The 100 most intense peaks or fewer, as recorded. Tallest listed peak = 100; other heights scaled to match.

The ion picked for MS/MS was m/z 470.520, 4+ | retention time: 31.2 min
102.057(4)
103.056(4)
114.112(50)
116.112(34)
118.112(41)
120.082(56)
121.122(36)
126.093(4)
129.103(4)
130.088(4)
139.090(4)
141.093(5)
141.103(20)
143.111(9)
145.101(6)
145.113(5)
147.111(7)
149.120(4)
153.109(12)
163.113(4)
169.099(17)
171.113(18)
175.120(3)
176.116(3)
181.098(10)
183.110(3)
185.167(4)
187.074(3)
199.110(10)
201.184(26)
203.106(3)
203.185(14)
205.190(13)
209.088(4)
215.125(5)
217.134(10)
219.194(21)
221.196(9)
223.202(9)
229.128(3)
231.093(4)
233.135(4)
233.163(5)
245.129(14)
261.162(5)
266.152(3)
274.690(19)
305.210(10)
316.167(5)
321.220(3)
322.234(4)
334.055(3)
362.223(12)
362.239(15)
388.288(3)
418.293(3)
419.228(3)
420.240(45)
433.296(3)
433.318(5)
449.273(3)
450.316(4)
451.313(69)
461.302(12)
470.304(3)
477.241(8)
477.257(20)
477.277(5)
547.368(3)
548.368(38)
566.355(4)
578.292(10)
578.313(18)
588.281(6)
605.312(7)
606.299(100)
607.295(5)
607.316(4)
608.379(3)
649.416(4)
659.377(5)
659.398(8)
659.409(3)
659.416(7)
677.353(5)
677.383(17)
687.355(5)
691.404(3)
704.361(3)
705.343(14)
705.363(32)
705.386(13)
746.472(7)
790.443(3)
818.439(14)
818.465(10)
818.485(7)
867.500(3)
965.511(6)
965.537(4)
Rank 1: [iTRAQ8plex]-DGEVIFPAPTPK[iTRAQ8plex], 0.99
Mods: an iTRAQ 8-plex tag on the N-terminus and an iTRAQ 8-plex tag on K12
Calculated monoisotopic mass: 1878.0712 Da
Matched intensity: 48%
Bond coverage: 10 of 11
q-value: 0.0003
Protein: proton-translocating NAD(P)(+) transhydrogenase (NNT, A0ABI7ZK95)
Position in protein: 433-444
Taxon: Felis catus
Observed mass: 1878.051 Da
Stretches of unproven order: P7-A8
Peak annotations: tag reporter 114.112 | tag reporter 116.112 | tag reporter 118.112 | tag reporter 121.122 | y2++ 274.690 | whole tag 305.210 | internal FPA 316.167 | b1 420.240 | a2 449.273 | y1 451.313 | b2 477.257 | y2 548.368 | a3 578.313 | b3-H2O 588.281 | b3 606.299 | y3 649.416 | b4-H2O 687.355 | b4 705.363 | y4 746.472 | b5 818.465 | b6 965.537

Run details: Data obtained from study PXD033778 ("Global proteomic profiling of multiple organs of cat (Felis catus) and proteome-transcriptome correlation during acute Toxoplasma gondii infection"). Sample: Felis catus. Experimental condition: time: 7 days post-infection. Protease: trypsin. Mass spectrometer used: TripleTOF 5600.